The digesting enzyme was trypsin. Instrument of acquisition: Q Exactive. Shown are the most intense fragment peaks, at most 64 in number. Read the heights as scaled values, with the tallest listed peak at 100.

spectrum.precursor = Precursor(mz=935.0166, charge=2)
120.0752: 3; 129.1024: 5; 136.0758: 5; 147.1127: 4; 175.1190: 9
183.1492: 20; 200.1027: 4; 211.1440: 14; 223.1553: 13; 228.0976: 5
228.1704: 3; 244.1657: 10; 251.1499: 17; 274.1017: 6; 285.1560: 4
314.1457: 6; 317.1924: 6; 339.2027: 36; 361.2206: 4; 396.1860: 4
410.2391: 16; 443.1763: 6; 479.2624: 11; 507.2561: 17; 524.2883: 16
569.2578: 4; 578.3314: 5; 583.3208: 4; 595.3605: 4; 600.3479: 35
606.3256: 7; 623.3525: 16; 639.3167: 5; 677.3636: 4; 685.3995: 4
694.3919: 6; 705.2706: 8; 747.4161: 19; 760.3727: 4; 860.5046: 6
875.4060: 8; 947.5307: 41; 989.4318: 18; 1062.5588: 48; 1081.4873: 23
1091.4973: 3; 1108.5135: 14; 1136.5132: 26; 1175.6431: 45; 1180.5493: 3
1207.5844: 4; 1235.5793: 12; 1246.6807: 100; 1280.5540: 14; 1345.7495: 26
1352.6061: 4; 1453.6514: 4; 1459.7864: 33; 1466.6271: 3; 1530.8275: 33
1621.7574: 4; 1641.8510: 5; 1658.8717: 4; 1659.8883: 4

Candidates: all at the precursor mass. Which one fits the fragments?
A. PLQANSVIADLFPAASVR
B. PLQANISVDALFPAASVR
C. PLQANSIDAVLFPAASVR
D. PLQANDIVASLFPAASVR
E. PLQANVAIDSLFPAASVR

E, i.e. PLQANVAIDSLFPAASVR.

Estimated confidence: 0.99
Ion assignments: 1246.6807 [y12+], 1062.5588 [y10+], 1175.6431 [y11+], 947.5307 [y9+], 339.2027 [b3+], 600.3479 [y6+], 1459.7864 [y14+], 1530.8275 [y15+], 1345.7495 [y13+], 183.1492 [a2+], 747.4161 [y7+], 507.2561 [b5-NH3+], 623.3525 [b6+], 524.2883 [b5+], 410.2391 [b4+], 211.1440 [b2+], 175.1190 [y1+], 606.3256 [b6-NH3+], 860.5046 [y8+], 694.3919 [b7+], 314.1457 [int(QAN)], 1641.8510 [y16-NH3+], 200.1027 [int(QA)], 595.3605 [a6+], 361.2206 [y3+], 583.3208 [y6-NH3+], 285.1560 [int(ANV)], 677.3636 [b7-NH3+]